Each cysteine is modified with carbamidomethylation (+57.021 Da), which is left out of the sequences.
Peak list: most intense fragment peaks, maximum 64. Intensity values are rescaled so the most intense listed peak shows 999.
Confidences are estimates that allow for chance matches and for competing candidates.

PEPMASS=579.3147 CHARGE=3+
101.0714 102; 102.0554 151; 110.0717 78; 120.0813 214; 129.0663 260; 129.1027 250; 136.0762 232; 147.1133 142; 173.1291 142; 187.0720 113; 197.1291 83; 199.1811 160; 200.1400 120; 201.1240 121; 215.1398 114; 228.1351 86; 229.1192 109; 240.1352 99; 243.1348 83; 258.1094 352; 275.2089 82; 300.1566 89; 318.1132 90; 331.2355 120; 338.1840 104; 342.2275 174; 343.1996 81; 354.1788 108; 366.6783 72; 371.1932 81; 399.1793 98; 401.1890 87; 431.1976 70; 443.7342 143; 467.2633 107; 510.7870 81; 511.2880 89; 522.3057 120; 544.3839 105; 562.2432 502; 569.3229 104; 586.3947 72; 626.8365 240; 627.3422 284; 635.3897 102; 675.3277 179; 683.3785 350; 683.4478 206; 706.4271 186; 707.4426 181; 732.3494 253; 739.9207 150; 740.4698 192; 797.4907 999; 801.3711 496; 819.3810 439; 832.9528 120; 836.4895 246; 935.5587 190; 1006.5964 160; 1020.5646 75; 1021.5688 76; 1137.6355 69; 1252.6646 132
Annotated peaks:
mz,ion
147.1133,y1 +K
275.2089,y2 +K
544.3839,y5 +GIV
707.4426,y6 +Y
836.4895,y7 +E
935.5587,y8 +V
1006.5964,y9 +A
1137.6355,y10 +M
569.3229,y10++
1252.6646,y11 +D
626.8365,y11++
683.3785,y12++ +I
739.9207,y13++ +I
832.9528,y15++ +GE
129.0663,b2 +AG
258.1094,b3 +E
371.1932,b4 +I
129.1027,y1-H2O
101.0714,a2
343.1996,a4
300.1566,int GEI
318.1132,int DMA
431.1976,int IDMA
102.0554,Imm-E
136.0762,Imm-Y
627.3422,y11++ iso1
Best match: AGEIIDMAVEYGIVKK (prob. 0.99)
Mods: none
Molecular formula: C78H130N18O24S
Calculated monoisotopic mass: 1734.9226 Da
Share of listed intensity explained: 40%
Bonds covered: 13 of 15
Precursor neutral mass: 1734.922 Da
Order taken from the database: G12-V14

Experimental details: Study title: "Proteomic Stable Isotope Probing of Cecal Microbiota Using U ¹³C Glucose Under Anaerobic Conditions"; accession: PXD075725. Experimental condition: organism: mouse cecal microbiota; treatment: 100% U-13C glucose labelling; medium: deoxygenated M9 medium with 0.3 g/L sodium thioglycolate; setting: anaerobic incubation. Protease: trypsin. Instrument used: Orbitrap Fusion Lumos. Fragmentation used: HCD.